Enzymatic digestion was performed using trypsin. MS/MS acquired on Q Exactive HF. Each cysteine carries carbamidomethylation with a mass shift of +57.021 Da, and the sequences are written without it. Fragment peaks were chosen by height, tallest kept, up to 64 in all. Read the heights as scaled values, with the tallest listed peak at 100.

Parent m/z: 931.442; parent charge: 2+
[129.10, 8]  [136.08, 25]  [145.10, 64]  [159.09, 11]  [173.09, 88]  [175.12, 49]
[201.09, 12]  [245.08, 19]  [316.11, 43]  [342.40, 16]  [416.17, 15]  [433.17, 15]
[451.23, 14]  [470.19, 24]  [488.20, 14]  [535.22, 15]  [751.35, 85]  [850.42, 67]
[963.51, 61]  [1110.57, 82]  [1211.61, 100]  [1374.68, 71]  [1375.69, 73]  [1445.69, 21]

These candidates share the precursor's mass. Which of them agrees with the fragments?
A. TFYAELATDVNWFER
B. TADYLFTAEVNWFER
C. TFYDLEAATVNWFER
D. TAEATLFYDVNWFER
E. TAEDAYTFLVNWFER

TAEDAYTFLVNWFER, option E. In terms of matched b and y ions, the counts are 4 for A, 5 for B, 4 for C, 5 for D and 10 for E.

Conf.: 0.99
Fragment assignments:
y9: 1211.61
b2: 173.09
y5: 751.35
y8: 1110.57
y10 isotope: 1375.69
y10: 1374.68
y6: 850.42
a2: 145.10
y7: 963.51
y1: 175.12
int AED: 316.11
Imm-Y: 136.08
b5-H2O: 470.19
int ED: 245.08
y3: 451.23
b5: 488.20
int AE: 201.09
Imm-W: 159.09